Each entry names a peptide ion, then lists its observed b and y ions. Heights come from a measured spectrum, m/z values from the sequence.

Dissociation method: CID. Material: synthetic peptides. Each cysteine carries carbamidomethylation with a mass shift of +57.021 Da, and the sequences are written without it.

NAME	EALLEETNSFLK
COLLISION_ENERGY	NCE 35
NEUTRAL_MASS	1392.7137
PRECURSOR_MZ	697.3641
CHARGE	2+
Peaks
967.473=100.0 = y8
838.430=71.0 = y7
1080.557=38.0 = y9
709.388=31.0 = y6
597.324=16.0 = y10^2
608.340=16.0 = y5
314.171=11.0 = b3
494.297=11.0 = y4
540.782=10.0 = y9^2
556.298=9.0 = b5
1247.615=8.0 = b11
427.255=7.0 = b4
1193.641=7.0 = y10
407.265=6.0 = y3
685.340=6.0 = b6
786.388=4.0 = b7
260.197=3.0 = y2
900.431=3.0 = b8
987.463=3.0 = b9
1134.531=3.0 = b10
201.087=2.0 = b2
632.843=2.0 = y11^2

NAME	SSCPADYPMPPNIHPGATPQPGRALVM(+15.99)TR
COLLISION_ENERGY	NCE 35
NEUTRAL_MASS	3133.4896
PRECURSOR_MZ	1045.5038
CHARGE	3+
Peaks
1177.615=100.0 = y22^2
1063.568=39.0 = y20^2
1259.146=38.0 = y23^2
784.422=17.0 = y15^2
1400.705=10.0 = y26^2
852.952=9.0 = y16^2
1009.375=8.0 = b9
1015.042=8.0 = y19^2
1316.660=7.0 = y24^2
781.282=6.0 = b7
909.494=5.0 = y17^2
1567.837=5.0 = y15
618.219=4.0 = b6
621.343=4.0 = y11^2
966.515=4.0 = y18^2
1016.567=4.0 = y9
995.943=3.0 = b19^2
1129.088=3.0 = y21^2
1250.578=3.0 = b24^2
1317.524=3.0 = b12
1352.178=3.0 = y25^2
1470.785=3.0 = y14
508.787=2.0 = y9^2
671.867=2.0 = y12^2
735.896=2.0 = y14^2
861.374=2.0 = b16^2
878.335=2.0 = b8
896.893=2.0 = b17^2
1215.060=2.0 = b23^2
1430.608=2.0 = b13
431.750=1.0 = y7^2
832.863=1.0 = b15^2
862.493=1.0 = y7
1059.972=1.0 = b20^2
1203.481=1.0 = b11

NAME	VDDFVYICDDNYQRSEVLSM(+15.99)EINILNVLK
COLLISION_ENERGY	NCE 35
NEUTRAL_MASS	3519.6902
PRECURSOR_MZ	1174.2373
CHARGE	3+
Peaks
1473.223=100.0 = y24^2
1335.149=61.1 = y22^2
1116.499=58.9 = b18^2
1391.691=56.7 = y23^2
1289.713=54.4 = y11
1524.702=48.9 = b25^2
1402.797=37.8 = y12
1354.596=35.5 = b22^2
813.519=34.4 = y7
1055.646=34.4 = y9
1140.107=33.3 = y19^2
1083.085=26.7 = y18^2
926.603=25.6 = y8
1468.160=24.4 = b24^2
473.308=22.2 = y4
1010.423=22.2 = b16^2
1202.681=22.2 = y10
1501.866=22.2 = y13
1001.554=21.1 = y17^2
1012.444=21.1 = b8
1127.471=21.1 = b9
1687.800=21.1 = b28^2
1059.957=20.0 = b17^2
1160.015=20.0 = b19^2
1522.757=20.0 = y25^2
937.524=18.9 = y16^2
1255.134=18.9 = y21^2
1356.541=18.9 = b11
739.330=16.7 = b6
852.414=16.7 = b7
902.386=16.7 = b14^2
945.902=16.7 = b15^2
1197.620=16.7 = y20^2
1630.908=16.7 = y14
586.392=14.4 = y5
477.198=13.3 = b4
1581.723=13.3 = b26^2
576.266=12.2 = b5
699.476=12.2 = y6
645.360=11.1 = y11^2
1233.533=11.1 = b20^2
1242.498=11.1 = b10
1298.054=11.1 = b21^2
701.902=10.0 = y12^2
1519.605=8.9 = b12
815.958=7.8 = y14^2
1647.663=7.8 = b13
751.437=6.7 = y13^2
1717.940=5.6 = y15
528.327=4.4 = y9^2
859.474=4.4 = y15^2
1711.318=4.4 = y28^2
1803.764=3.3 = b14
1874.042=3.3 = y16
359.265=2.2 = y3
407.263=2.2 = y7^2
463.805=2.2 = y8^2
1653.805=1.1 = y27^2
1890.796=1.1 = b15

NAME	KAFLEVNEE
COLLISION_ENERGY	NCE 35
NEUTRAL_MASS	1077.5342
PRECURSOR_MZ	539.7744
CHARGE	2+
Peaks
688.403=100.0 = b6
931.488=84.0 = b8
589.334=80.0 = b5
490.214=69.0 = y4
391.146=51.0 = y3
460.292=49.0 = b4
466.248=46.0 = b8^2
802.446=45.0 = b7
619.257=32.0 = y5
732.341=17.0 = y6
277.103=15.0 = y2
347.208=12.0 = b3
879.409=7.0 = y7
401.727=6.0 = b7^2
200.139=4.0 = b2
295.171=3.0 = b5^2
230.650=2.0 = b4^2
344.705=2.0 = b6^2